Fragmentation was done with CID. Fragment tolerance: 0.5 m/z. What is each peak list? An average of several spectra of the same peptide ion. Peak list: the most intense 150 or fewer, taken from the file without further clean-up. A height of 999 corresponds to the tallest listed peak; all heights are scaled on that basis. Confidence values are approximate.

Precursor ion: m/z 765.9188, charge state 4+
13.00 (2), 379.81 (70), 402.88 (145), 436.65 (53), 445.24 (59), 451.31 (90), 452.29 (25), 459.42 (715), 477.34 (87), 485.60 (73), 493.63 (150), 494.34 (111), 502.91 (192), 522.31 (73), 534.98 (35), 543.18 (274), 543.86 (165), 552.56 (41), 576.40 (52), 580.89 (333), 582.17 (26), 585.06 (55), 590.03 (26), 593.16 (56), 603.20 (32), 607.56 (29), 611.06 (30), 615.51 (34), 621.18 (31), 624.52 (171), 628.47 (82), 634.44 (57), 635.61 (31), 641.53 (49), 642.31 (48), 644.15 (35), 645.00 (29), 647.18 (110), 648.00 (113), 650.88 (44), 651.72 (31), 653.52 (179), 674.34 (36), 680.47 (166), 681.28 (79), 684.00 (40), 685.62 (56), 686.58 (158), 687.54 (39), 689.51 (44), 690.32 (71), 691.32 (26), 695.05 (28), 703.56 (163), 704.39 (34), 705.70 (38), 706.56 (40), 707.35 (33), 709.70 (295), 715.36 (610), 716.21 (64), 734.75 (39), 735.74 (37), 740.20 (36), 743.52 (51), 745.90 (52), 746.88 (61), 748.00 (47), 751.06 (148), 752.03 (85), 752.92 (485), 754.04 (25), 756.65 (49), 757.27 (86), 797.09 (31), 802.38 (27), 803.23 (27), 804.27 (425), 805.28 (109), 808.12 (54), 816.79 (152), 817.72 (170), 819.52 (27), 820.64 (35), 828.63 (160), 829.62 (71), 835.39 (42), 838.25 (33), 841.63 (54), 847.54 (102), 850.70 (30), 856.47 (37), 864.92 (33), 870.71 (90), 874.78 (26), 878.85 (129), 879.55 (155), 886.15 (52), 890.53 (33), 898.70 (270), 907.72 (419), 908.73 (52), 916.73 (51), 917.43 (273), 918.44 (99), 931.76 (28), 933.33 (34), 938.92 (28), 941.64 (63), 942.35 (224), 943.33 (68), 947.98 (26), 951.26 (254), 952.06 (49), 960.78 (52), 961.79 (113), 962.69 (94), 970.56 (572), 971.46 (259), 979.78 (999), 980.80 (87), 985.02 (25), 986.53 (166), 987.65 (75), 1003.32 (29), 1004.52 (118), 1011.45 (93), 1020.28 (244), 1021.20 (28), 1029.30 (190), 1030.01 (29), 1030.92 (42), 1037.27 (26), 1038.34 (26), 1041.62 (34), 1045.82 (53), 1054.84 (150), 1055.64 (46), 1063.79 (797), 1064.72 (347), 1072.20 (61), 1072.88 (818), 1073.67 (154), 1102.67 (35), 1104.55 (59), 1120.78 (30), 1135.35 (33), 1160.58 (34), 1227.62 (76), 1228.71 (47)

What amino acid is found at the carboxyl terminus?
That is lysine (K).

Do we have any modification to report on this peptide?
Yes, modified as follows: an iTRAQ 8-plex tag on the N-terminus and an iTRAQ 8-plex tag on K24.

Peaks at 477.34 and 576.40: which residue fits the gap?
The gap is 99.06, which matches valine (V), residue mass 99.07.

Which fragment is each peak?
b5(2+): 402.88
y1: 451.31
y1+i: 452.29
b2: 477.34
b7(2+): 502.91
y2: 522.31
b3: 576.40
b10(2+): 624.52
y16(3+): 653.52
y17(3+): 686.58
b4: 690.32
b4+i: 691.32
b12(2+): 703.56
y18(3+) or y10(2+): 715.36
b5: 804.27
b5+i: 805.28
b14(2+): 816.79
y12(2+): 828.63
y13(2+): 878.85
y14(2+): 907.72
b6: 917.43
b6+i: 918.44
y15(2+): 951.26
y6: 970.56
y6+i: 971.46
y16(2+): 979.78
b7-H2O or b17-H2O(2+): 986.53
b7: 1004.52
y17(2+): 1029.30
y18(2+): 1072.88
b9: 1160.58

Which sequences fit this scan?
(itraq8)-GDVNNISVGSGTNIQDNTLVHVAK(itraq8) (prob. 99%)

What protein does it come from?
Gamma carbonic anhydrase 2, mitochondrial (GAMMACA2, Q9C6B3), residues 87 to 110.